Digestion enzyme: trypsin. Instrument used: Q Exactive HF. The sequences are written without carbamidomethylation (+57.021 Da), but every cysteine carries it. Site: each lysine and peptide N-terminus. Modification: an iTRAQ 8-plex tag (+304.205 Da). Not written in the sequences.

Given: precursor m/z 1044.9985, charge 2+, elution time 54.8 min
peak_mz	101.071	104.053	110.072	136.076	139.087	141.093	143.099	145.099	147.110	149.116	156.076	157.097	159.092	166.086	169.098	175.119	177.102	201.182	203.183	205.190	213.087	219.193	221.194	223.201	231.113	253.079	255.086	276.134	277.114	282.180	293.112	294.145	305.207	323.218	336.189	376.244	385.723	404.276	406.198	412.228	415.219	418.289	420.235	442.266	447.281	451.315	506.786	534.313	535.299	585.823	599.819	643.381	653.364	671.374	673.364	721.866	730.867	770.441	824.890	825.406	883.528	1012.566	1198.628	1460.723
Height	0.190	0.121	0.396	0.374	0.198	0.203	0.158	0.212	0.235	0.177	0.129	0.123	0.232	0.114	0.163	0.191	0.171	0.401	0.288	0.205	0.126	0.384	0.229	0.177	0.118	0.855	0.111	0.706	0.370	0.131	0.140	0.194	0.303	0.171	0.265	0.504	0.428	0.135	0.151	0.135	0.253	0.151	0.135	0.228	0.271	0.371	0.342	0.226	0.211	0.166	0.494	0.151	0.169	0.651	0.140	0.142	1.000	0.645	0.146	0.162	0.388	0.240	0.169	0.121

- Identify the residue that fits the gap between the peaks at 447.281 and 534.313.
  For a gap of 87.032, the match is serine (S), with residue mass 87.032.

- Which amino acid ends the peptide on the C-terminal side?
  Phenylalanine, symbol F.

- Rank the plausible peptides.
  AASHVIEGEFDMGFQF
How sure: very high

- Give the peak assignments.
  b11++ 730.87
y2-H2O 276.13
b4 671.37
b5 770.44
b1 376.24
b9++ 599.82
imm. H 110.07
b6 883.53
y2-NH3 277.11
b2 447.28
b7 1012.57
b3 534.31
b8++ 535.30
y2 294.15
imm. Q 101.07
b9 1198.63
b4-H2O 653.36
a4 643.38
b13++ 824.89
b11-H2O++ 721.87
b10++ 673.36
imm. M 104.05
b11 1460.72
y1 166.09

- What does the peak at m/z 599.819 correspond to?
  The peak at m/z 599.819 belongs to b9++, i.e. the first 9 residues (AASHVIEGE), charge 2+.